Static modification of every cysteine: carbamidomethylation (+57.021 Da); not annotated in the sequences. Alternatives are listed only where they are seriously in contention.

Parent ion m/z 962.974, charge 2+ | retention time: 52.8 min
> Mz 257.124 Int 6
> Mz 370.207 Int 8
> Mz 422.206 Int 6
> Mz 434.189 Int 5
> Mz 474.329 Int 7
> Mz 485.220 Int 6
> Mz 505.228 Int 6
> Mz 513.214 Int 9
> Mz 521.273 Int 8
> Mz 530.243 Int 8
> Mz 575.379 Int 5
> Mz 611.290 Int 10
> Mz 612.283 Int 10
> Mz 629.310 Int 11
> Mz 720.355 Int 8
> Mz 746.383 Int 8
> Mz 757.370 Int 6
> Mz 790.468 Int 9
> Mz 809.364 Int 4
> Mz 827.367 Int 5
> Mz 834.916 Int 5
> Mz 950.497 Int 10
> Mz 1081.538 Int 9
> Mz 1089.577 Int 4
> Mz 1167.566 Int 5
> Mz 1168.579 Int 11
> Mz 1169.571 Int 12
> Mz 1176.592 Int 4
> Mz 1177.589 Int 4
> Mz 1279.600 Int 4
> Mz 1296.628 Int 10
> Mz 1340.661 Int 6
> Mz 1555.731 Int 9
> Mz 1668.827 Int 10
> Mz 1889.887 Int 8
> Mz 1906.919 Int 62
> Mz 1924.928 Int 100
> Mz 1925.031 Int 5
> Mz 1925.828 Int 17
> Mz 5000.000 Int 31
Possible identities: {"QQLCVQSMCSQTTLLK": "confident, 99%"}
Mods: only the fixed ones
Monoisotopic mass: 1923.9216 Da
Intensity explained: 56%
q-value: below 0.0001
Matched peaks: 1924.928 precursor | 1168.579 y10 | 629.310 b5 | 612.283 b5-NH3 | 1296.628 y11 | 1668.827 y14 | 611.290 b5-H2O | 950.497 y8 | 513.214 b4-NH3 | 1555.731 y13 | 1081.538 y9 | 790.468 y7 | 530.243 b4 | 370.207 b3 | 474.329 y4 | 757.370 b6 | 257.124 b2 | 575.379 y5 | 834.916 y14^2 | 827.367 b7-NH3 | 1279.600 y11-NH3

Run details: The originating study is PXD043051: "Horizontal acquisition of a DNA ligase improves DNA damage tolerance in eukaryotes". Organism: Adineta vaga. Sample conditions: material: whole animal soluble protein extract. The protease used was trypsin. The peptides were measured on timsTOF Pro.